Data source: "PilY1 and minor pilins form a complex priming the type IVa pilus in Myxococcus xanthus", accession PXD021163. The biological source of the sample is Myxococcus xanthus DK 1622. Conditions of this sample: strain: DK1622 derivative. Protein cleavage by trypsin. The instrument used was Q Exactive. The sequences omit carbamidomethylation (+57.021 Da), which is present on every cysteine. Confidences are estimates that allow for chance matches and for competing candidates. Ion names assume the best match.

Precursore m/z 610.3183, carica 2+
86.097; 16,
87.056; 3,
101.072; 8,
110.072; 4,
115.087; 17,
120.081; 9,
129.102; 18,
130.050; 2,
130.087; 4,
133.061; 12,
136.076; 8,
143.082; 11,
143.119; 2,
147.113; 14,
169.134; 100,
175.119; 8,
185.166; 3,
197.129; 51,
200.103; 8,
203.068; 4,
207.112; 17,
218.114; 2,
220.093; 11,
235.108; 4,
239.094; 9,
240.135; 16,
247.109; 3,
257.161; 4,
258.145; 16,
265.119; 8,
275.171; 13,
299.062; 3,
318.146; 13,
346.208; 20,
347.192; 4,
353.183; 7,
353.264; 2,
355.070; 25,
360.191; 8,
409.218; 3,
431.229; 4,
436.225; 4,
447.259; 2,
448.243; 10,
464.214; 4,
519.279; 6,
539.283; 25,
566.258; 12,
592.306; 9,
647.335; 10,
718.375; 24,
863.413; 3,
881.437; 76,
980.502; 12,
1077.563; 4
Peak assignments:
| m/z | ion |
|---|---|
| 147.113 | y1 +K |
| 347.192 | y3 +AE |
| 448.243 | y4 +T |
| 519.279 | y5 +A |
| 647.335 | y6 +Q |
| 718.375 | y7 +A |
| 881.437 | y8 +Y |
| 980.502 | y9 +V |
| 1077.563 | y10 +P |
| 539.283 | y10++ |
| 143.082 | b2 +AA |
| 240.135 | b3 +P |
| 129.102 | y1-H2O |
| 130.087 | y1-NH3 |
| 258.145 | y2-H2O |
| 115.087 | a2 |
| 360.191 | PVY internal |
| 431.229 | APVY internal |
| 101.072 | immonium Q |
| 136.076 | immonium Y |
Candidate sequences:
- AAPVYAQATAEK	high
Molecular formula: C54H86N14O18
Theoretical neutral mass: 1218.6245 Da
Bonds covered: 9 of 11
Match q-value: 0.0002
Species: Myxococcus xanthus
Neutral mass: 1218.622 Da
Stretches of unproven order: A10-E11